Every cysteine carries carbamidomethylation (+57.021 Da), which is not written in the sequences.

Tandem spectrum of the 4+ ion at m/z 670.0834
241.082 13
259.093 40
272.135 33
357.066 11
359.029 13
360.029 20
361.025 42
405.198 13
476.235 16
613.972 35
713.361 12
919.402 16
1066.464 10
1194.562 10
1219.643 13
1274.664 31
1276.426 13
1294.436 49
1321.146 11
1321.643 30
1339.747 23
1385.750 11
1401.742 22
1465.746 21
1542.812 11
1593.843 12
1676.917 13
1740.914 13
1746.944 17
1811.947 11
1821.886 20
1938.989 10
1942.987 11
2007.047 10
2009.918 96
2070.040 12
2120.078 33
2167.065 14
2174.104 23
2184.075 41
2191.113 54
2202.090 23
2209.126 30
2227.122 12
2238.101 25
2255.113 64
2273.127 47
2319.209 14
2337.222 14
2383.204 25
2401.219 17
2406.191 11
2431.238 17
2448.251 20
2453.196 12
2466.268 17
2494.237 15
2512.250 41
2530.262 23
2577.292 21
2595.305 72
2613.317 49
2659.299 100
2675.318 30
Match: RDRRIYANM[Dioxidation]FKKFAEQDAKEE (confidence 35%) or something else (confidence 65%)
Measured neutral mass: 2676.304 Da
Fragment annotation: y2-H2O = 259.093, b2 = 272.135, y3 = 405.198, y4 = 476.235, y8 = 919.402, y9 = 1066.464, y10 = 1194.562, b11-H2O = 1465.746, b12-H2O = 1593.843, b13-H2O = 1740.914, b14-H2O = 1811.947, b16-NH3 = 2070.040, a17 = 2174.104, b17-H2O = 2184.075, b17 = 2202.090, b18-H2O = 2255.113, b18 = 2273.127, b19-H2O = 2383.204, b19 = 2401.219, y19 = 2406.191, b20-H2O = 2512.250, b20 = 2530.262

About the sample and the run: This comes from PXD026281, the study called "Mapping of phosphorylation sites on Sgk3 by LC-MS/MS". Sample: Homo sapiens. The study maps phosphorylation sites on recombinant human Sgk3 kinase purified from two expression hosts, insect Sf9 cells and human HEK 293T cells, to check stimulation loop, turn motif and hydrophobic motif phosphorylation. Each purified protein was digested with GluC and analysed by LC-MS/MS. Recorded for this sample: strain: HEK 293T cells (expression host); material: purified recombinant Sgk3 protein; extract: GluC digest. Digestion of the proteins employed Glu-C. The measurements were made on Q Exactive. Processing: isotope clusters collapsed and converted to charge 1; other peaks left as measured.